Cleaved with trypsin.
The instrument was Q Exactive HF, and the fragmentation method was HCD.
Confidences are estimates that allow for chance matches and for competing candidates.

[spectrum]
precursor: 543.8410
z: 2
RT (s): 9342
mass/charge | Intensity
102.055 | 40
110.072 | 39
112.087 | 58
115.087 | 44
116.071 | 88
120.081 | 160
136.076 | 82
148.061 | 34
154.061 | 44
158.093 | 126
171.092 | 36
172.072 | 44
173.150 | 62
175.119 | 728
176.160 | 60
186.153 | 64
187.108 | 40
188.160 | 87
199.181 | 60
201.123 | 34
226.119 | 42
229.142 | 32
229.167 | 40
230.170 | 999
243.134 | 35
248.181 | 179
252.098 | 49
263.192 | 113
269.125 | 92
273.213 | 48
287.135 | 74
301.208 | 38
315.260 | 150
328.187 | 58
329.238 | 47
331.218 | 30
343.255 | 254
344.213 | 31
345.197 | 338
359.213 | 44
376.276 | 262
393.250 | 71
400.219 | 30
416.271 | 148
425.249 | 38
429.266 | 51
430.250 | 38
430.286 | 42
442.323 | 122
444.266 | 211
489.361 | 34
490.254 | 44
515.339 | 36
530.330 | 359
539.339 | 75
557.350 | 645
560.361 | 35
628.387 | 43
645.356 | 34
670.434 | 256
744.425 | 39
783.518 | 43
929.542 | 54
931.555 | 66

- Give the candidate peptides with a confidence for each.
  (tmt)-LVDLIER, probability 0.98

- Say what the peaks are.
  175.119	y1
530.330	y4
645.356	y5
744.425	y6
343.255	b1
442.323	b2
557.350	b3
670.434	b4
783.518	b5
158.093	y1-NH3
287.135	y2-NH3
400.219	y3-NH3
539.339	b3-H2O
315.260	a1
328.187	internal-VDL
102.055	E immonium
112.087	R-NH3 immonium
230.170	cleaved tag

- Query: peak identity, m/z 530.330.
  What appears at m/z 530.330 is y4, namely the last 4 residues (LIER), charge 1+.

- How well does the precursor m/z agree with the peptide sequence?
  The m/z should be 543.8397 in theory, so the error is +2.5 ppm.